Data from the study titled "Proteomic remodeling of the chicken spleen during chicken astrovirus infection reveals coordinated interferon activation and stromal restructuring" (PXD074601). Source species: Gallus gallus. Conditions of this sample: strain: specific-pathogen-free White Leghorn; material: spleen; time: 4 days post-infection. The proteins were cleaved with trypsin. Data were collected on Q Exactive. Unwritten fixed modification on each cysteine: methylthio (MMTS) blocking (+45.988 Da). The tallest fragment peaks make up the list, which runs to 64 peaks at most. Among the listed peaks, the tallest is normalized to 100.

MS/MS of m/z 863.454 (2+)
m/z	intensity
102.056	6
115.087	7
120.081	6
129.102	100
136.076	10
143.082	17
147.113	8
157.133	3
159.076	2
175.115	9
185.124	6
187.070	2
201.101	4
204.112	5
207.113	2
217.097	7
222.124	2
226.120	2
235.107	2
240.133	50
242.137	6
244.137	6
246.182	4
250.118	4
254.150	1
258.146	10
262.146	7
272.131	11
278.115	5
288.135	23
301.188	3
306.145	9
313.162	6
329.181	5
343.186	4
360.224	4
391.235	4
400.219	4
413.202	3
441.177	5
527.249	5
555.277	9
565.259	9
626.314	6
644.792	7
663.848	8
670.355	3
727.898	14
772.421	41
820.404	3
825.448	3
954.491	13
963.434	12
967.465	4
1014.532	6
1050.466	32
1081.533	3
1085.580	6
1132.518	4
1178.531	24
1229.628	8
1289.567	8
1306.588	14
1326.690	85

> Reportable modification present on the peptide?
No modification to report.

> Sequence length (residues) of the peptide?
Peptide length = 17 residues.

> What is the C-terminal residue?
Lysine, written K.

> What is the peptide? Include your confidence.
AAEKPGSALEPSVENVK (prob. 0.99)

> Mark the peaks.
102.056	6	immonium E
115.087	7	a2
120.081	6	unknown
129.102	100	y1-H2O
136.076	10	unknown
143.082	17	b2
147.113	8	y1
157.133	3	unknown
159.076	2	unknown
175.115	9	unknown
185.124	6	unknown
187.070	2	unknown
201.101	4	unknown
204.112	5	unknown
207.113	2	unknown
217.097	7	unknown
222.124	2	unknown
226.120	2	unknown
235.107	2	unknown
240.133	50	unknown
242.137	6	unknown
244.137	6	unknown
246.182	4	y2
250.118	4	unknown
254.150	1	unknown
258.146	10	unknown
262.146	7	unknown
272.131	11	unknown
278.115	5	unknown
288.135	23	unknown
301.188	3	unknown
306.145	9	unknown
313.162	6	unknown
329.181	5	int(AEK)
343.186	4	unknown
360.224	4	y3
391.235	4	unknown
400.219	4	b4
413.202	3	int(EPSV)
441.177	5	unknown
527.249	5	int(PSVEN)
555.277	9	int(PGSALE)
565.259	9	unknown
626.314	6	int(PSVENV)
644.792	7	unknown
663.848	8	y13++
670.355	3	unknown
727.898	14	y14++
772.421	41	y7
820.404	3	unknown
825.448	3	b9
954.491	13	b10
963.434	12	unknown
967.465	4	unknown
1014.532	6	unknown
1050.466	32	unknown
1081.533	3	unknown
1085.580	6	y10
1132.518	4	unknown
1178.531	24	unknown
1229.628	8	y12
1289.567	8	unknown
1306.588	14	unknown
1326.690	85	y13